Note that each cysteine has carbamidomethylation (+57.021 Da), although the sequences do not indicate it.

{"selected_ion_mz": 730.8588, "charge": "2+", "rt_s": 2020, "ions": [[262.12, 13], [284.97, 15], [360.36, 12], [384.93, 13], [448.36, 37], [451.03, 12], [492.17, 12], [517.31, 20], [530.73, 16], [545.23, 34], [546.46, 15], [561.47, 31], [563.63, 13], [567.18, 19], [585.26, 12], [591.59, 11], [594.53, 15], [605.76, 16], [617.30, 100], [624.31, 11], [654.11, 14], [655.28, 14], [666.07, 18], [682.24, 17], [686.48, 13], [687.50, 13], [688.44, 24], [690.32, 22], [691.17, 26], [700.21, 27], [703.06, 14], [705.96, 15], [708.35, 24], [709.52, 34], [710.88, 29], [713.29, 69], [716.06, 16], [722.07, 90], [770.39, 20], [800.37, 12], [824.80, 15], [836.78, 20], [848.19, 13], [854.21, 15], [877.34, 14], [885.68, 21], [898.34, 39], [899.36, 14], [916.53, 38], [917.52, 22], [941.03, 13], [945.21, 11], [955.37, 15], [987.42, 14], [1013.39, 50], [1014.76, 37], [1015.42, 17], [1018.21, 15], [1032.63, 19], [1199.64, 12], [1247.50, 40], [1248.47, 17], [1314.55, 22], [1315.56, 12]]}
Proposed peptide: GRPYAPQGADWDK (confidence 0.99)
Precursor mass error: +12.7 ppm
Explained intensity: 36%
Bonds covered: 8 of 12
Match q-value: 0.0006
Measured neutral mass: 1459.703 Da
Peak annotations:
m/z 722.07: p-H2O^2+
m/z 1013.39: b10
m/z 1247.50: y11
m/z 898.34: b9
m/z 916.53: y8
m/z 448.36: y3
m/z 545.23: b5
m/z 691.17: y6
m/z 917.52: y8 iso1
m/z 1314.55: b12
m/z 770.39: b7
m/z 517.31: a5
m/z 1248.47: y11 iso1
m/z 987.42: y9
m/z 262.12: y2
m/z 1199.64: b11
m/z 1315.56: b12 iso1
m/z 624.31: b6-H2O or y11^2+

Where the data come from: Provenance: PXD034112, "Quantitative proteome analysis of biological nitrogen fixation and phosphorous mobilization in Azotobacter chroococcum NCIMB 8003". Recorded for this sample: organism: Azotobacter chroococcum; strain: NCIMB 8003; material: cells. Digestion enzyme: trypsin. Tandem mass spectra were obtained on Orbitrap Fusion by means of CID fragmentation. Fragments were measured at unit resolution, so match them within 0.5 m/z.